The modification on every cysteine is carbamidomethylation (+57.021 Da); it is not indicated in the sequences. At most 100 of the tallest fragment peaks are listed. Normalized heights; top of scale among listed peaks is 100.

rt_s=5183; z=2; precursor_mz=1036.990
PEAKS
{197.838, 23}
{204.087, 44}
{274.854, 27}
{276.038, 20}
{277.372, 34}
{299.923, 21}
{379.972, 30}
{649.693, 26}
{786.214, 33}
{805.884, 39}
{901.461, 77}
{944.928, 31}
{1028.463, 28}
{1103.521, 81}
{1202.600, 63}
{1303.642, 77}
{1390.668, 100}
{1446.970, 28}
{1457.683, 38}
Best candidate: ALYDGYSTVSDSGAHNFLR, probability 90%
Theoretical neutral mass: 2071.9599 Da | Matched intensity: 61% | Cleavages seen: 7 of 18 | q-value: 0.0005 | Precursor neutral mass: 2071.965 Da | Residues the ladder does not order: A1-L2, Y3-D4, G5-Y6, S10-D11, S12-R19
Fragment ions: 901.46 y8, 1103.52 y10, 1202.60 y11, 1303.64 y12, 1390.67 y13, 805.88 y15 2+, 944.93 y17 2+, 1028.46 precursor-NH3 2+

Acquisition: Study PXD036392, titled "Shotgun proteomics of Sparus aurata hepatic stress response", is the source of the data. Taxonomy: Sparus aurata. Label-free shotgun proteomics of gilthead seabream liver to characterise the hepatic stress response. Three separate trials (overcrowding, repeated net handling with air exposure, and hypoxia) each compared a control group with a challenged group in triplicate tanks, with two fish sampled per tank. Sample conditions: material: liver; trial: overcrowding; time: 54 days. The enzyme used for digestion was trypsin. The instrument used was Q Exactive.